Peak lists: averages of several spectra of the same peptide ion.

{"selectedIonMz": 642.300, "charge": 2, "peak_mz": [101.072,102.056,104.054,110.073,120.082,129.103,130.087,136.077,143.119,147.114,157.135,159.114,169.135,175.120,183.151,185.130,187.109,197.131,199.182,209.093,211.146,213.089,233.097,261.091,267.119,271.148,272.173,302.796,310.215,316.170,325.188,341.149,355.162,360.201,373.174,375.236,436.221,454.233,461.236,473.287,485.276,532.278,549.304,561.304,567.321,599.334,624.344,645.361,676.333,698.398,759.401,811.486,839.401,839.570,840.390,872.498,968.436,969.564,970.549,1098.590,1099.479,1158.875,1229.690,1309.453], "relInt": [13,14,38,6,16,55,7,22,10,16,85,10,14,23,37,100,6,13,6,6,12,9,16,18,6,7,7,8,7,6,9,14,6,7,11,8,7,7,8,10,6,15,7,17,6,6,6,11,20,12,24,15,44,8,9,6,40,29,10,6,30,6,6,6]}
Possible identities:
  ALMEYDE[Carbamidomethyl]SLR [0.98]
Modifications: carbamidomethylation on E7; Share of listed intensity explained: 47%; Bond coverage: 7 of 9; Residues whose order the peaks leave open: A1-L2, S8-L9
Ion assignments:
m/z 185.130: b2
m/z 157.135: a2
m/z 839.401: y6
m/z 968.436: y7
m/z 104.054: immonium M
m/z 1099.479: y8
m/z 175.120: y1
m/z 136.077: immonium Y
m/z 676.333: y5
m/z 261.091: int ME
m/z 561.304: y4
m/z 233.097: int ME-CO
m/z 102.056: immonium E
m/z 375.236: y3
m/z 316.170: b3

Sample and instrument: Origin (species): Escherichia coli. The data were collected using HCD fragmentation.